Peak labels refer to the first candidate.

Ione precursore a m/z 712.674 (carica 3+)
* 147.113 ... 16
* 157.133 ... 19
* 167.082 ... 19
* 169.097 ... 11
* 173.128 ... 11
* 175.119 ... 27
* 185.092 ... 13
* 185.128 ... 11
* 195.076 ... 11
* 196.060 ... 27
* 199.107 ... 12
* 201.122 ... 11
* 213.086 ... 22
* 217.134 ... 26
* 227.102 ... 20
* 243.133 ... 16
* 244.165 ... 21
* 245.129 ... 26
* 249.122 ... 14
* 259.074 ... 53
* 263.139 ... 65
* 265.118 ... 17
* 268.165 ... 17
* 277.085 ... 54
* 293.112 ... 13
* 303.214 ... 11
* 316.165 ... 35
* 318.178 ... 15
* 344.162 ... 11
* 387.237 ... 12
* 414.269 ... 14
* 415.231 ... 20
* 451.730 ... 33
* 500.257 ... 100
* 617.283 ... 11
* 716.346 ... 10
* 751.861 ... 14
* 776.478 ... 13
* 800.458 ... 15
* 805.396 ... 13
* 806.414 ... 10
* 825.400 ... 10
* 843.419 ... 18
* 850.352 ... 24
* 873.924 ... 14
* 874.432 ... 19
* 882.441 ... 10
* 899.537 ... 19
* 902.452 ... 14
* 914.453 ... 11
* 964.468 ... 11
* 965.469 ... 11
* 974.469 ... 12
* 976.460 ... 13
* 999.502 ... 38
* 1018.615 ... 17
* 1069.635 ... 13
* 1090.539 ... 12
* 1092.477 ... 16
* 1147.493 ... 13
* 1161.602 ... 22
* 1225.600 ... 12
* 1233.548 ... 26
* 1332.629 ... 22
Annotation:
y_1	147.11
b_2-64	213.09
b_2-18	259.07
b_2	277.09
internal-PFA	316.17
y_3	318.18
internal-PFAV	415.23
y_11^2	617.28
y_13^2	716.35
y_14^2	751.86
y_15^2	825.40
y_16^2	873.92
y_16^2 isotope	874.43
y_8	974.47
y_11	1233.55
y_12	1332.63
Candidate: EM(+15.99)IPFAVVGSDHEYQVNGK - 99%
PTMs: oxidation on M2; Chemical formula: C94H142N24O31S; Monoisotopic mass: 2134.9994 Da; Bond coverage: 10 of 18; Protein match: Septin-9 (Septin9, Q80UG5); Taxon: Mus musculus; Residues whose order the peaks leave open: E1-M2, G9-D11, H12-V16, N17-G18

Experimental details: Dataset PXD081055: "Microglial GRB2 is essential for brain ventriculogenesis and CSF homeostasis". The sample analysed here came from Mus musculus. Sample conditions: material: whole brain; genotype: microglia-specific Grb2 knockout (Cx3cr1-Cre Grb2 fl/fl); health: hydrocephalus. Digested with trypsin. Fragmentation: HCD; instrument: Q Exactive Plus.